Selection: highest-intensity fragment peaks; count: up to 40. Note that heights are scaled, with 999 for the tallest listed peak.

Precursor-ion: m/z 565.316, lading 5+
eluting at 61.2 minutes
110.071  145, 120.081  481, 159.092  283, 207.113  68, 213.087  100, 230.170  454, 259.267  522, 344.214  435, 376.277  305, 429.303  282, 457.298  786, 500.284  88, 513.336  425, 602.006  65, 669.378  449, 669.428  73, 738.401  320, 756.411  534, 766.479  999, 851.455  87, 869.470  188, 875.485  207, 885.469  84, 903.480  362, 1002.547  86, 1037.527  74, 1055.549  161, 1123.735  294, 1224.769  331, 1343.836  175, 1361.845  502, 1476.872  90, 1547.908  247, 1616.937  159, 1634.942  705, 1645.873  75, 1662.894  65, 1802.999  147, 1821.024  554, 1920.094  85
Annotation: 766.48 y5, 457.30 b2, 1634.94 y11, 1821.02 y12, 756.41 b5, 1361.85 y8, 120.08 immonium F, 230.17 intact tag, 669.38 b4, 344.21 b1, 513.34 y2, 903.48 b6, 738.40 b5-H2O, 376.28 y1, 1123.74 y6, 159.09 immonium W, 429.30 a2, 1547.91 y10, 875.49 a6, 1343.84 y8-H2O, 1616.94 y11-H2O, 1803.00 y12-H2O, 110.07 immonium H, 213.09 PD internal, 1476.87 y9, 1002.55 b7, 1920.09 y13, 885.47 b6-H2O, 669.43 y4
Sequence: [TMT6plex]-NIPDSFVWSADHTK[TMT6plex]PGVHK[TMT6plex] (prob. 0.99)
Modifications: a TMT 6/10/11-plex tag on the N-terminus, a TMT 6/10/11-plex tag on K14 and a TMT 6/10/11-plex tag on K19 | Chemical formula: C121[13C]12H203N30[15N]3O34 | Theoretical neutral mass: 2821.5484 Da | Share of listed intensity explained: 85% | Bonds covered: 15 of 18 | Protein match: UPF0637 protein YktB (yktB, Q45498) | Neutral mass: 2821.544 Da

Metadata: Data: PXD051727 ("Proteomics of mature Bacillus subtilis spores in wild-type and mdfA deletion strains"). Sample origin: Bacillus subtilis PY79. Experimental condition: strain: PY79; material: mature spores; extract: high pH reversed-phase peptide fraction; fraction: 6. Proteolytic enzyme: trypsin. Acquisition instrument: Orbitrap Fusion.